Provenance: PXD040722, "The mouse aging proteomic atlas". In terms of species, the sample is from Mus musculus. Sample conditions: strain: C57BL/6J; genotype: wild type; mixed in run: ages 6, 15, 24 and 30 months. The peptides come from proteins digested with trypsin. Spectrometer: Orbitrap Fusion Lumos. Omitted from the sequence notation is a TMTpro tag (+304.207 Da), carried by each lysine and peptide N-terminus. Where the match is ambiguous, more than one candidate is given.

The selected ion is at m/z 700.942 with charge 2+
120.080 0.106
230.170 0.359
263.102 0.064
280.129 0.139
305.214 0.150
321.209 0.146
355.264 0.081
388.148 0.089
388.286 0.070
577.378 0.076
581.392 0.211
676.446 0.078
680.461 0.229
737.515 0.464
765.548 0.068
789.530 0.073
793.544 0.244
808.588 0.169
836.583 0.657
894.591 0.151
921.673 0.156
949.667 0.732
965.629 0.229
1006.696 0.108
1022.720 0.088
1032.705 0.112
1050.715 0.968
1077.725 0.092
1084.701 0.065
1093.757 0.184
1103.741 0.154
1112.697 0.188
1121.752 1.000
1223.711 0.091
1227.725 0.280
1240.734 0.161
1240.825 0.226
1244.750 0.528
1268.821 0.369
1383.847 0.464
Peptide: KVITAFN
Estimated confidence: 99%
Formula: C53[13C]14H111N11[15N]4O16
Calculated mass: 1399.8684 Da
Share of listed intensity explained: 58%
Precursor neutral mass: 1399.869 Da
Residues whose order the peaks leave open: none
Ions assigned:
| m/z | ion |
|---|---|
| 120.08 | Imm-F |
| 263.10 | y2-NH3 |
| 280.13 | y2 |
| 305.21 | tag ion |
| 737.52 | b1 |
| 808.59 | a2 |
| 836.58 | b2 |
| 921.67 | a3 |
| 949.67 | b3 |
| 1022.72 | a4 |
| 1032.71 | b4-H2O |
| 1050.72 | b4 |
| 1093.76 | a5 |
| 1103.74 | b5-H2O |
| 1121.75 | b5 |
| 1240.83 | a6 |
| 1268.82 | b6 |